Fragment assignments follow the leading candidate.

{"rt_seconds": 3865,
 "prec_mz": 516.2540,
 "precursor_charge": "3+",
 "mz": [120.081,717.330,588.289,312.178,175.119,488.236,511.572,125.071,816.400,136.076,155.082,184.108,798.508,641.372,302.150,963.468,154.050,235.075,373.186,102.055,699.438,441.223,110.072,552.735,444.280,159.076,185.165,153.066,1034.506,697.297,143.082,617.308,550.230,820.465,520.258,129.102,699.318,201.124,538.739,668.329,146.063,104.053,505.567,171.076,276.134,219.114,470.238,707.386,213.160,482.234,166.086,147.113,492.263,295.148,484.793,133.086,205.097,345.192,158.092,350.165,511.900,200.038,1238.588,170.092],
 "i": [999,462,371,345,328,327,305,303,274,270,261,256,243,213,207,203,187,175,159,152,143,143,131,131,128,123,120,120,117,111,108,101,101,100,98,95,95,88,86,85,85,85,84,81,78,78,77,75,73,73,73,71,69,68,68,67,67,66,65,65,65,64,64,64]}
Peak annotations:
| m/z | ion |
|---|---|
| 102.055 | imm. E |
| 110.072 | imm. H |
| 120.081 | imm. F |
| 155.082 | internal-PG |
| 158.092 | y1-NH3 |
| 175.119 | y1 |
| 184.108 | a2 |
| 205.097 | internal-GF |
| 219.114 | internal-FA |
| 276.134 | internal-GFA |
| 295.148 | y2-NH3 |
| 302.150 | internal-PGF |
| 312.178 | y2 |
| 350.165 | y5-H2O²⁺ |
| 373.186 | internal-PGFA |
| 441.223 | y3 |
| 470.238 | internal-PPGFA |
| 482.234 | y7²⁺ |
| 520.258 | internal-PGFAF |
| 588.289 | y4 |
| 617.308 | internal-PPGFAF |
| 668.329 | y11²⁺ |
| 699.318 | y5-H2O |
| 717.330 | y5 |
| 816.400 | y6 |
| 963.468 | y7 |
| 1034.506 | y8 |
| 1238.588 | y10 |
Rank 1: NPPGFAFVEFEHR 99%
PTMs: none
Bond coverage: 10 of 12
From protein: RNA-binding protein Rsf1 (Rsf1, Q24491)
Residues: 41-53
Measured neutral mass: 1545.740 Da
Peptide ends: one end was not made by the enzyme

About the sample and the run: Organism of origin: Drosophila melanogaster. Digestion: trypsin. Fragmentation by HCD; spectra measured on Q Exactive.